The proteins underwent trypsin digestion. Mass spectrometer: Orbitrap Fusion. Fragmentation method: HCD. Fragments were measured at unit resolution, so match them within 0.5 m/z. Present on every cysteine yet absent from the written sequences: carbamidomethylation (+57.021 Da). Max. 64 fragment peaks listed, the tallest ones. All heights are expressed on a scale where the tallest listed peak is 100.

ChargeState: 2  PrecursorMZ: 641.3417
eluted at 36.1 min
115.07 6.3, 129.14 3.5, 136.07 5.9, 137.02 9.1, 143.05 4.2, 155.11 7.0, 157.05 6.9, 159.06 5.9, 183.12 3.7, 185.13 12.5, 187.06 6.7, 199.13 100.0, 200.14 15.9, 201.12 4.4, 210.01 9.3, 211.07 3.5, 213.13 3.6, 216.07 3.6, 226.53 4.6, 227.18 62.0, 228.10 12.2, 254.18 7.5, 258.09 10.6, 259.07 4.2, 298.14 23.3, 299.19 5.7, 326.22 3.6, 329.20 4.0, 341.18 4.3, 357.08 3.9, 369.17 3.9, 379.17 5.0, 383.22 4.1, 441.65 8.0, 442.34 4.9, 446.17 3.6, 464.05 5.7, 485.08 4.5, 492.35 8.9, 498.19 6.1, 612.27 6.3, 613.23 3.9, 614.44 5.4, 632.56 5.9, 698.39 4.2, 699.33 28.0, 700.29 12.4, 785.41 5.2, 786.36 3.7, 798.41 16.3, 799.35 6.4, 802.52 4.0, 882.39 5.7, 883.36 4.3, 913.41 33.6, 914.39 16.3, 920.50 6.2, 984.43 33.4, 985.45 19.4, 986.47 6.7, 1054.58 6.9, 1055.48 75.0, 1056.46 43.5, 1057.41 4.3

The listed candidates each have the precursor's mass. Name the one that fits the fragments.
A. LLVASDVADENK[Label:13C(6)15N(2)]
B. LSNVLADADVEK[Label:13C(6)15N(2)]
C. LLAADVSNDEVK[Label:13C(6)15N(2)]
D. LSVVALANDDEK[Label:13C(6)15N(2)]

C fits best. Counting the matched b and y ions gives 6 for A, 4 for B, 14 for C and 5 for D.

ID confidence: 0.99
Fragment matches: 137.02 = y1-H2O, 155.11 = y1, 199.13 = a2, 227.18 = b2, 254.18 = y2, 298.14 = b3, 369.17 = b4, 383.22 = y3, 498.19 = y4, 612.27 = y5, 699.33 = y6, 700.29 = y6 iso1, 798.41 = y7, 799.35 = y7 iso1, 882.39 = b9-NH3, 913.41 = y8, 914.39 = y8 iso1, 984.43 = y9, 985.45 = y9 iso1, 1055.48 = y10, 1056.46 = y10 iso1